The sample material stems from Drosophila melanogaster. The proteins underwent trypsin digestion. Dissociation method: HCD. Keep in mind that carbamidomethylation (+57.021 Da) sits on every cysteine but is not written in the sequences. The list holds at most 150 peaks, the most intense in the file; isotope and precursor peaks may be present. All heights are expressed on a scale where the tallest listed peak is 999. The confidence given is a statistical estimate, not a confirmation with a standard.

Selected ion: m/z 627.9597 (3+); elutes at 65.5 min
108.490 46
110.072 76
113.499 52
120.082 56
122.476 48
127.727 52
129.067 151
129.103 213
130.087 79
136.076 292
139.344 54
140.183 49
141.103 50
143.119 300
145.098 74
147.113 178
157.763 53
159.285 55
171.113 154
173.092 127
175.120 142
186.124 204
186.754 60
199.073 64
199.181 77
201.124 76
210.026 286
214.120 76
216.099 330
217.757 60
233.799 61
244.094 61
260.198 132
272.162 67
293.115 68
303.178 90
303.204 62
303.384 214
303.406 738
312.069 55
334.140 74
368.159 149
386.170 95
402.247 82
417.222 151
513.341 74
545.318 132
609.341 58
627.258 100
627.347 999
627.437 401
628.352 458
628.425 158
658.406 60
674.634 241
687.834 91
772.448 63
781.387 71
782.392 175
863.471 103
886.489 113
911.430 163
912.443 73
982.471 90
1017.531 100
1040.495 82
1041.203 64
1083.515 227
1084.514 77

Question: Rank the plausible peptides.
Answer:
1. TNYENNEMNNIKNQR 99%

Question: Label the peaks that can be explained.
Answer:
m/z 136.076: immonium Y
m/z 175.120: y1
m/z 199.073: b2-NH3
m/z 216.099: b2
m/z 303.178: y2
m/z 417.222: y3
m/z 545.318: y4
m/z 658.406: y5
m/z 687.834: y11 2+
m/z 772.448: y6
m/z 886.489: y7
m/z 1017.531: y8